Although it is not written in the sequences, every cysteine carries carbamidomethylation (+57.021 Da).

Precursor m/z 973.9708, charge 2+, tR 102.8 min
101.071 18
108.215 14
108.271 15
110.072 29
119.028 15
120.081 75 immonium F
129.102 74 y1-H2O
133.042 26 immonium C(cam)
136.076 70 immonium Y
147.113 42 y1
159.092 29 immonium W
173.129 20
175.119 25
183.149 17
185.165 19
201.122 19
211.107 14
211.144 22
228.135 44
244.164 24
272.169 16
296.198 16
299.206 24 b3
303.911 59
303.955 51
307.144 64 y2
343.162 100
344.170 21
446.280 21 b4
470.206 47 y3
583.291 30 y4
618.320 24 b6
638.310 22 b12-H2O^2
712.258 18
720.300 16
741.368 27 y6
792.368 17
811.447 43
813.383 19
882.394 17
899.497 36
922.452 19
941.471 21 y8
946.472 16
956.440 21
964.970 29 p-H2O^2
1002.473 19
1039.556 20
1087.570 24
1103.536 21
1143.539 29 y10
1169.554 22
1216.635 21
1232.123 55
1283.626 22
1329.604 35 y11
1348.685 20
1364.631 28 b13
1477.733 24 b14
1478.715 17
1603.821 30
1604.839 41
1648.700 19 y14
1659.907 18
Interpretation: KGIFGDWSDSISALYCK
Confidence: 0.99
Molecular formula: C88H131N21O27S
Precursor error: +1.4 ppm
Matched intensity: 41%
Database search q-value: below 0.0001
Precursor neutral mass: 1945.927 Da
Order taken from the database: K1-I3, G5-D6, S8-D9, S10-I11, S12-A13

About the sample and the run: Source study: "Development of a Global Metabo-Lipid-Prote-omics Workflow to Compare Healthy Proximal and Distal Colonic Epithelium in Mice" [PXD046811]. Organism: Mus musculus. Conditions of this sample: genotype: wild type; health: healthy. Cleaved with trypsin. Mass spectrometer: Q Exactive HF-X. Fragmentation method: HCD.